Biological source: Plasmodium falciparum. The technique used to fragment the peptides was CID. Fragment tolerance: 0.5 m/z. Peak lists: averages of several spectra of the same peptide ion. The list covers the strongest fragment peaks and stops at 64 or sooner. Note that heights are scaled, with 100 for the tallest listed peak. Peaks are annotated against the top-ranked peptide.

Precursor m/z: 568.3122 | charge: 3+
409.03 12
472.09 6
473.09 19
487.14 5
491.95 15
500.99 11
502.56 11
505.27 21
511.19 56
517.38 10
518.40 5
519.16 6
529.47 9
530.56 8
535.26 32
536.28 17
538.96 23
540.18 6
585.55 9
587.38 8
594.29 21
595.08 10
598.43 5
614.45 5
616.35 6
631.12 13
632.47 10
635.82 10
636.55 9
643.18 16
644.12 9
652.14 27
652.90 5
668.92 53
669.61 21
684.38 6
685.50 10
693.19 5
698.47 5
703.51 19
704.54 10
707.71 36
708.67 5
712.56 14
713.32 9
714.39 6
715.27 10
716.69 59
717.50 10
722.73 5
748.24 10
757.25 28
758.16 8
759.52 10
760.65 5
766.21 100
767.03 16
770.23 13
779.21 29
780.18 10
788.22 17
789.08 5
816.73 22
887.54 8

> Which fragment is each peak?
517.38 -> y4 | 632.47 -> y5 | 703.51 -> y6 | 409.03 -> y7^2 | 473.09 -> y8^2 | 652.14 -> y11^2 | 716.69 -> y12^2 | 766.21 -> y13^2 | 511.19 -> y13^3 | 887.54 -> b8 | 500.99 -> b9^2 | 779.21 -> b14^2 | 594.29 -> y10^2 or b11^2 | 816.73 -> y14^2 or y7 | 704.54 -> y6+i

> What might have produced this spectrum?
  ATVEDKDKLADKIEK (99%)